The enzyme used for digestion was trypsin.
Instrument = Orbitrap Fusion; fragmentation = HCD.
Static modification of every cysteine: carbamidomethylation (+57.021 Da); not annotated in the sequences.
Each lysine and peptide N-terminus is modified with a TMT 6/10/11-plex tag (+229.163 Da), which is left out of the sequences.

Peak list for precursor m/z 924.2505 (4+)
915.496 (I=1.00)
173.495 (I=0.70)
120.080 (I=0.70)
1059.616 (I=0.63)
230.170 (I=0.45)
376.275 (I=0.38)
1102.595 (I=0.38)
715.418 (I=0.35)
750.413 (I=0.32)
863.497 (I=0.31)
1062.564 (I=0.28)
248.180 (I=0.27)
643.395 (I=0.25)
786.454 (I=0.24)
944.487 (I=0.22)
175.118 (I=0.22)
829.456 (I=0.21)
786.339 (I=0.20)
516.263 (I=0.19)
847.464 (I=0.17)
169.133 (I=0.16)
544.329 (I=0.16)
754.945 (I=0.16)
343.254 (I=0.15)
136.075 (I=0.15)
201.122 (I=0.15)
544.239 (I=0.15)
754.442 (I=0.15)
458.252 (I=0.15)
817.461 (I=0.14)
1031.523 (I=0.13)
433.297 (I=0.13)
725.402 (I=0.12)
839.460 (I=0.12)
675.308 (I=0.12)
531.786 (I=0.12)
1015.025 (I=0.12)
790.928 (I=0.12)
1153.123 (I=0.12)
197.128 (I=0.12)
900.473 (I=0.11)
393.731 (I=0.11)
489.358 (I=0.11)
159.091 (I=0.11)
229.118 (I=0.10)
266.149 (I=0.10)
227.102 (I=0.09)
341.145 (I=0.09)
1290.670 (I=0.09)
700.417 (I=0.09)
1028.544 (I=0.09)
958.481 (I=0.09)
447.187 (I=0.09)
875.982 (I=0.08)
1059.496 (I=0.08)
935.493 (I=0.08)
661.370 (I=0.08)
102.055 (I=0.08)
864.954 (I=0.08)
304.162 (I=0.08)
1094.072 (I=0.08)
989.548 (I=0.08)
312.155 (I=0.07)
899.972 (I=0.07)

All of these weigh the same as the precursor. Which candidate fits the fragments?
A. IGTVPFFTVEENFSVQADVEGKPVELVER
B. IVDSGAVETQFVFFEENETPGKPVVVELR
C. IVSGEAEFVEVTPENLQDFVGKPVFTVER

Answer: C
Matched b and y ions stand at 3 for A, 2 for B and 15 for C.

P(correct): 0.99
Labelled peaks: 175.118 -> y1 | 304.162 -> y2 | 750.413 -> y6 | 847.464 -> y7 | 754.442 -> y11++ | 875.982 -> y13++ | 989.548 -> y15++ | 1102.595 -> y17++ | 1153.123 -> y18++ | 343.254 -> b1 | 715.418 -> b5 | 786.454 -> b6 | 915.496 -> b7 | 1062.564 -> b8 | 1290.670 -> b10 | 829.456 -> y7-H2O | 341.145 -> int PEN | 102.055 -> imm(E) | 120.080 -> imm(F) | 230.170 -> cleaved tag | 754.945 -> y11++ iso1